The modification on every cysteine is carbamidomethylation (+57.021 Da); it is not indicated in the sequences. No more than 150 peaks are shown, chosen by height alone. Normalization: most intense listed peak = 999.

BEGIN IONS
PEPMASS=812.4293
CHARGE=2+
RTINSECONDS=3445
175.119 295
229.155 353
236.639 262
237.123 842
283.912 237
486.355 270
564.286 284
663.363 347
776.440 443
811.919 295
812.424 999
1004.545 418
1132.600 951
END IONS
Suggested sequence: TYGGIQEVIVQNFR
ID confidence: probable
Molecular formula: C73H114N20O22
Precursor error: +1.5 ppm
Matched intensity: 76%
Protein: FO synthase (fbiC, A0A9R0P3F5)
Residues: 263-276
Organism: Amycolatopsis mediterranei
Residues the ladder does not order: T1-I5, E7-V8, Q11-F13
Interpreted peaks: 812.424 parent++, 1132.600 y_9, 237.123 a_2, 776.440 y_6, 1004.545 y_8, 663.363 y_5, 175.119 y_1, 564.286 y_4

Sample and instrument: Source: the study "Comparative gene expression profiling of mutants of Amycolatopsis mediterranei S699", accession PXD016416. In terms of species, the sample is from Amycolatopsis mediterranei S699. The digestion used trypsin. MS used: Q Exactive.